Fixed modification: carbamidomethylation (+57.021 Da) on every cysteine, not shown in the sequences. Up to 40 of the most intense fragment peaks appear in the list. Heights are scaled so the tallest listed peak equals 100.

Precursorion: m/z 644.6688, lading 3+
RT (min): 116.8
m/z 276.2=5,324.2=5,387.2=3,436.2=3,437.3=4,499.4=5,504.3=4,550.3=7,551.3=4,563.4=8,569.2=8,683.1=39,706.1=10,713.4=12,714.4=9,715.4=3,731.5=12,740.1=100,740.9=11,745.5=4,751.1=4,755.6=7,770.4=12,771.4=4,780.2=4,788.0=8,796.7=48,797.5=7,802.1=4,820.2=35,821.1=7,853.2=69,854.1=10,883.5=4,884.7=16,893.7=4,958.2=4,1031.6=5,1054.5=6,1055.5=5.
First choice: QVLLNYFGNLEHVEEK, probability 99%
Mods: none | Elemental formula: C88H134N22O27 | Share of listed intensity explained: 79% | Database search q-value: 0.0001 | Protein: Inositol-1-monophosphatase (B9G79_02775, A0A1Z3N521) | Taxon: Bdellovibrio bacteriovorus
Explained peaks:
740.1	y12++
853.2	y14++
796.7	y13++
683.1	y11++
820.2	b14-H2O++
884.7	b15-H2O++
713.4	b6-H2O
770.4	y6
731.5	b6
706.1	b12-H2O++
550.3	b5-H2O
1054.5	y9
1031.6	b9-H2O
499.4	y8++
1055.5	y9 isotope
276.2	y2
324.2	b3-NH3
504.3	y4
437.3	b4-NH3
883.5	y7
771.4	y6 isotope
387.2	y3-H2O

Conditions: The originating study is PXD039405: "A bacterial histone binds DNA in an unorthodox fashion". The digestion used trypsin. Tandem mass spectra were obtained by CID. Fragment m/z values are accurate only to about 0.5.